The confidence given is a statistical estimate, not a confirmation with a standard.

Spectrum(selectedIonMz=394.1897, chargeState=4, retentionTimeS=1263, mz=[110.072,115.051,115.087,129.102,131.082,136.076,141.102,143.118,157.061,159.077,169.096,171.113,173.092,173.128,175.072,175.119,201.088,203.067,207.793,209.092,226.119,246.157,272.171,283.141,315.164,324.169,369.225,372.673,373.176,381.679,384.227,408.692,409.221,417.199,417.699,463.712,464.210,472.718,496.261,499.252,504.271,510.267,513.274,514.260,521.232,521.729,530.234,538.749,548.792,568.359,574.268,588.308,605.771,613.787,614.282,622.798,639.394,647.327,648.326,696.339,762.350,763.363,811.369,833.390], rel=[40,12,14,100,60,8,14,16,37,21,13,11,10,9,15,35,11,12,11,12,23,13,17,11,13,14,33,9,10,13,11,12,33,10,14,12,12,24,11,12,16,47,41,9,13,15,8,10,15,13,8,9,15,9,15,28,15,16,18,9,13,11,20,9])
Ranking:
* SDKPANQADHTYAR (99%)
Modifications: none | Chemical formula: C65H100N22O24 | Monoisotopic mass: 1572.7281 Da | Intensity explained: 32% | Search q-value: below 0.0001 | Protein: Haloalkane dehalogenase (RAM_00970, A0A9R0NQB9) | Organism: Amycolatopsis mediterranei | Order not fixed by the main ion series: S1-D2, K3-A5, N6-Q7
Ions assigned: 110.072 = Imm-H, 136.076 = Imm-Y, 175.072 = a2, 175.119 = y1, 203.067 = b2, 246.157 = y2, 283.141 = internal-PAN, 315.164 = y5-H2O++, 324.169 = y5++, 372.673 = y6-H2O++, 381.679 = y6++, 409.221 = y3, 417.199 = y7++, 464.210 = b9++, 472.718 = y8-NH3++, 499.252 = b5, 510.267 = y4, 613.787 = y11-NH3++, 647.327 = y5, 762.350 = y6, 833.390 = y7

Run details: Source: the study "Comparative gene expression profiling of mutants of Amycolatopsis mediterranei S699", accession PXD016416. organism=Amycolatopsis mediterranei S699. Cells lysed in SDS/DTT buffer with heat-freeze cycles and bead beating, acetone/TCA precipitation, trypsin digestion (in-solution or in-gel), nanoLC C18 reversed-phase with data-dependent MS/MS on an Orbitrap. Conditions of this sample: material: cells. Enzyme: trypsin. Instrument: Q Exactive.